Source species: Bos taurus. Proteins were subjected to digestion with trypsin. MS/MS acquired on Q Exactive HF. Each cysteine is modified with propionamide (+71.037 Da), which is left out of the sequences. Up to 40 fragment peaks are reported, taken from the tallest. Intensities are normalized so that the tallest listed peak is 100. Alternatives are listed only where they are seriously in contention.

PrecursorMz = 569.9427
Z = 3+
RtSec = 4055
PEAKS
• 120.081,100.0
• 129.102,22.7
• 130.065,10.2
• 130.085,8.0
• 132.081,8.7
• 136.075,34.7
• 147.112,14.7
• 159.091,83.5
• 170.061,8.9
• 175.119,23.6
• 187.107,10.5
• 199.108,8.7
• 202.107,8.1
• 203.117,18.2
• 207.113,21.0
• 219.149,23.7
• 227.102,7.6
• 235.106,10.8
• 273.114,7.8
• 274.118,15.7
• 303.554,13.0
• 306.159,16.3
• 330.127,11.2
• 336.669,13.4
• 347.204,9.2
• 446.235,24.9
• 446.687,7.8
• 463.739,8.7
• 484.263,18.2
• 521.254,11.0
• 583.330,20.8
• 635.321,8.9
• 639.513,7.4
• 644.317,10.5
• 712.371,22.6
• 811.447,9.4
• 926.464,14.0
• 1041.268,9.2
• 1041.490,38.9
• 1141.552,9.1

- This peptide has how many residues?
  It has 14 residues.

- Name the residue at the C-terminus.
  That is arginine (R).

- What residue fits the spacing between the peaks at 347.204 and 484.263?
  That is a gap of 137.059, so it matches histidine (H) (residue mass 137.059).

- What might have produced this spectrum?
  FSWFVDDVEVHTAR
Confidence in the match: secure, 99%
Lower-ranked matches: none in contention

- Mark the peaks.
  120.08 imm F
159.09 imm W
175.12 y1+
207.11 a2+
235.11 b2+
274.12 int(SW)
330.13 int(VDD)
347.20 y3+
463.74 y8++
484.26 y4+
521.25 y9++
583.33 y5+
635.32 y11-H2O++
644.32 y11++
712.37 y6+
811.45 y7+
926.46 y8+
1041.49 y9+